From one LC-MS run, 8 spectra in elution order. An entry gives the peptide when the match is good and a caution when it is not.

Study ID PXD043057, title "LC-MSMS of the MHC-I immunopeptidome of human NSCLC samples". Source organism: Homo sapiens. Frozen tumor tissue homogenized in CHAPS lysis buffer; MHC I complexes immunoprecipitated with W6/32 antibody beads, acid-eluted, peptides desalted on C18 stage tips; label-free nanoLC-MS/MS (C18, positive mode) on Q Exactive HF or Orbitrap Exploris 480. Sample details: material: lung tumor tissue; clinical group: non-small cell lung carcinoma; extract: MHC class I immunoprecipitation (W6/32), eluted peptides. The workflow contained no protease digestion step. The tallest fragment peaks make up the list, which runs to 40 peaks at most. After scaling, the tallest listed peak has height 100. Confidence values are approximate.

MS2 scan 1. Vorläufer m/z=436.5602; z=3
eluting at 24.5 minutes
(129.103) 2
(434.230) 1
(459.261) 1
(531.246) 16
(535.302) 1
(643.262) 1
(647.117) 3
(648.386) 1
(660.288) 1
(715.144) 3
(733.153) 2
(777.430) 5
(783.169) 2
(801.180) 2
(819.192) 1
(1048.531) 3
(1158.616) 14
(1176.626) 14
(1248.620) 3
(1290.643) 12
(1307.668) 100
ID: RRCDELTRKM
Posterior probability: 90%
Organism: Homo sapiens
Annotation:
535.302 y4
648.386 y5
777.430 y6
531.246 b4
660.288 b5
1158.616 b9
643.262 b5-NH3
1307.668 p

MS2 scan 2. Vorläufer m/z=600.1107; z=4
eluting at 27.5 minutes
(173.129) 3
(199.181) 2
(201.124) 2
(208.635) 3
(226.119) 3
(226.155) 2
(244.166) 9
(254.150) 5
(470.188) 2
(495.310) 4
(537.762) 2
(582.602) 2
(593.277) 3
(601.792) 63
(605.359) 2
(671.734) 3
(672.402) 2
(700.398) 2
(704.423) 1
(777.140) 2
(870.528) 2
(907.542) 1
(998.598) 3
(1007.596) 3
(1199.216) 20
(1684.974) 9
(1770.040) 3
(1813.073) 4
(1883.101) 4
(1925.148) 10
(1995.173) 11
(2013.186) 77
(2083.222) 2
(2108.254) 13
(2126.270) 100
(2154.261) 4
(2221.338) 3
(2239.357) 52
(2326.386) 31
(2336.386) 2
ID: ASIISLKSDKKRKLEAKQEPK
Posterior probability: 90%
Organism: Homo sapiens
Annotation:
244.166 y2
700.398 y6
1684.974 y14
1813.073 y15
2013.186 y17
671.734 y17+++
2126.270 y18
2239.357 y19
2326.386 y20
2154.261 b19
226.155 y2-H2O
1995.173 y17-H2O
2108.254 y18-H2O
2221.338 y19-H2O
254.150 b3-H2O
1199.216 p++
173.129 SI-CO internal
201.124 SI internal

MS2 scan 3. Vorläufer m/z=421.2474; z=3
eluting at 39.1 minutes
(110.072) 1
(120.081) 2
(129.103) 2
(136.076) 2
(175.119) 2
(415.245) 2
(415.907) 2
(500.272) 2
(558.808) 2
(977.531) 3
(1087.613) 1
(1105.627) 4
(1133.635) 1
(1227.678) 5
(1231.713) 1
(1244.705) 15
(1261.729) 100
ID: KRYPSLWRR
Posterior probability: 90%
Organism: Homo sapiens
Annotation:
175.119 y1
977.531 y7
1133.635 y8
1087.613 b8
500.272 y3-NH3
558.808 y8-NH3++
415.245 p-H2O+++
1261.729 p
136.076 Y immonium

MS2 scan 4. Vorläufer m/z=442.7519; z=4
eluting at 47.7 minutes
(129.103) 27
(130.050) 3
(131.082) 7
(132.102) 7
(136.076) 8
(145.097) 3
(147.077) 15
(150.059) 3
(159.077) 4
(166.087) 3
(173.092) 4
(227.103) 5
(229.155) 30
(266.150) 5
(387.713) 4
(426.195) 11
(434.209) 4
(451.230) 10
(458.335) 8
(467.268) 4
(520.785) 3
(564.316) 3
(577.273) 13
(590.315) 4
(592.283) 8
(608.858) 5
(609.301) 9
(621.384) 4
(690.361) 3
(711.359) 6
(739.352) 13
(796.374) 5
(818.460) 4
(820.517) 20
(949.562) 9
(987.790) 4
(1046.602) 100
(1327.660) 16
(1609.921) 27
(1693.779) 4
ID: ASPPAQGIPEAKVRHPL
Posterior probability: 99%
Organism: Homo sapiens
Annotation:
132.102 y1
229.155 y2
621.384 y5
820.517 y7
949.562 y8
608.858 y11++
1609.921 y15
159.077 b2
609.301 b7
131.082 a2
227.103 PE internal
266.150 PPA internal
451.230 PPAQG internal
564.316 PPAQGI internal

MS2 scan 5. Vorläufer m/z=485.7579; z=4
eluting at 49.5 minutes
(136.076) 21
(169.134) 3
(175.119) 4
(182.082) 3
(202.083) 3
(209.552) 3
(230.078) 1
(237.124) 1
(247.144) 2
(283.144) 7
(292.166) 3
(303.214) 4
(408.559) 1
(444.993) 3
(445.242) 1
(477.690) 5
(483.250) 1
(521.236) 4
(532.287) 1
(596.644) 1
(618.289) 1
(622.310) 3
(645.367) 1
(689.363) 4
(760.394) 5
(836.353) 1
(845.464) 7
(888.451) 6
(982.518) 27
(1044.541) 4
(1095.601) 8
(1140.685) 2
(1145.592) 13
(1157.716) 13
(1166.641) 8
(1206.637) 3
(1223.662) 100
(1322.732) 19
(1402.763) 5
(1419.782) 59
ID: YKNDPVGAIHNAESLRR
Posterior probability: 99%
Organism: Homo sapiens
Annotation:
175.119 y1
845.464 y7
982.518 y8
1095.601 y9
1166.641 y10
1223.662 y11
408.559 y11+++
1322.732 y12
1419.782 y13
444.993 y16++++
292.166 b2
521.236 b4
618.289 b5
483.250 y8-NH3++
1206.637 y11-NH3
1402.763 y13-NH3
202.083 ND-CO internal
230.078 ND internal
136.076 Y immonium
445.242 y16++++ isotope

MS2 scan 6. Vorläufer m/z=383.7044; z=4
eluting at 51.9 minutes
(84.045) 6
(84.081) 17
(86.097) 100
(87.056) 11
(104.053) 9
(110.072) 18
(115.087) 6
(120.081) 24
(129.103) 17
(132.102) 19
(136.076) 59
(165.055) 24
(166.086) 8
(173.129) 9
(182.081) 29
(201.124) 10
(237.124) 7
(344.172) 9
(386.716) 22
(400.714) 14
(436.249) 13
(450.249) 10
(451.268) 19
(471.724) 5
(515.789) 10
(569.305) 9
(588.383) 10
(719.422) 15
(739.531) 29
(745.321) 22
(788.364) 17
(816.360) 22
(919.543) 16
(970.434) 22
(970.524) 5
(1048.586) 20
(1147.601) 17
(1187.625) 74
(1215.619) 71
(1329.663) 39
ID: RRFFKDMPHNAL
Posterior probability: 70%
Alternatives: LSDKRGLESDVAEL (10%)
More than one sequence is compatible with the scan.
Annotation for the first candidate:
132.102 y1
1215.619 b9
1329.663 b10
1187.625 a9
84.081 K-NH3 immonium
86.097 L/I immonium
87.056 N immonium
104.053 M immonium
110.072 H immonium
120.081 F immonium

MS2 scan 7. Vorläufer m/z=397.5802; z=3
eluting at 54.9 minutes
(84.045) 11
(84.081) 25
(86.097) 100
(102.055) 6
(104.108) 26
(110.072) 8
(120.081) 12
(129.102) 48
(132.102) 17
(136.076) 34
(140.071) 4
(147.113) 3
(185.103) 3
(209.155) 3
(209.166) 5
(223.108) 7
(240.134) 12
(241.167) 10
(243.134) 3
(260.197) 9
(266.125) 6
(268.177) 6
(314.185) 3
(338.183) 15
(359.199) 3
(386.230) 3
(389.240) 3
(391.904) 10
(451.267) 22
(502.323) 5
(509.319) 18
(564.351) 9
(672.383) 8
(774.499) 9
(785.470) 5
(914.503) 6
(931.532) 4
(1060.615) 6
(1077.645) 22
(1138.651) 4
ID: KRLQYLEKL
Posterior probability: 99%
Organism: Homo sapiens
Annotation:
132.102 y1
260.197 y2
389.240 y3
502.323 y4
931.532 b7
268.177 b2-NH3
509.319 b4-NH3
672.383 b5-NH3
785.470 b6-NH3
914.503 b7-NH3
391.904 p-NH3+++
243.134 LE internal
84.045 E-H2O immonium
84.081 K-NH3 immonium
86.097 L/I immonium
102.055 E immonium
136.076 Y immonium

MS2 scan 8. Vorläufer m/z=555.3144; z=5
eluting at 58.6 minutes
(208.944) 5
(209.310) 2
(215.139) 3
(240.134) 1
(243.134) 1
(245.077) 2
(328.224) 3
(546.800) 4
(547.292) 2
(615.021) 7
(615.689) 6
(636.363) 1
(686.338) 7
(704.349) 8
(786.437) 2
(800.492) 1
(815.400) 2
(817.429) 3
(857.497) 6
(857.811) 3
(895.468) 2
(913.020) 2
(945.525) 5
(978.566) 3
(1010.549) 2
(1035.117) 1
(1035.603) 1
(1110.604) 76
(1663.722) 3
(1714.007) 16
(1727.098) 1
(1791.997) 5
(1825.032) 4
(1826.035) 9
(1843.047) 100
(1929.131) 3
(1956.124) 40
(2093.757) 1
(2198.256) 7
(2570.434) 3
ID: KKKKKKNVKFPDEDEILEKDEAL
Posterior probability: 90%
Organism: Homo sapiens
Annotation:
704.349 y6
817.429 y7
1714.007 b14
857.497 b14++
1843.047 b15
615.021 b15+++
1956.124 b16
978.566 b16++
1035.117 b17++
2198.256 b18
2570.434 b21
686.338 y6-H2O
1825.032 b15-H2O
1826.035 b15-NH3
913.020 b15-H2O++
215.139 EI-CO internal
243.134 EI internal
245.077 DE internal